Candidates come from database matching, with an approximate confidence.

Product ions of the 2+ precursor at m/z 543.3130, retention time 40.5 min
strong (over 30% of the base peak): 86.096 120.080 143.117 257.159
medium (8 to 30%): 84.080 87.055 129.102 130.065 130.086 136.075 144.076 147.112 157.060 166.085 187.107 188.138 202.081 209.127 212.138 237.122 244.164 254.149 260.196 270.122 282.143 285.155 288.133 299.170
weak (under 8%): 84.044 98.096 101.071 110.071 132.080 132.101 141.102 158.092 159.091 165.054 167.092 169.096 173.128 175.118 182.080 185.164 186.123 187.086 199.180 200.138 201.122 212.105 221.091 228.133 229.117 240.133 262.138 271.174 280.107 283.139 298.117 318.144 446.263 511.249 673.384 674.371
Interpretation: AEVINILADK - 25%; (+57.02)-QLLADLIDK - 25%
Neutral mass: 1084.611 Da
Fragment ions (top candidate):
84.044 E-H2O immonium
84.080 K-NH3 immonium
86.096 L/I immonium
87.055 N immonium
129.102 y1-H2O
130.086 y1-NH3
147.112 y1
262.138 y2
271.174 y5-H2O++
282.143 b3-H2O
446.263 y4
673.384 y6

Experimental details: The proteins underwent trypsin digestion. Peptides were fragmented with HCD.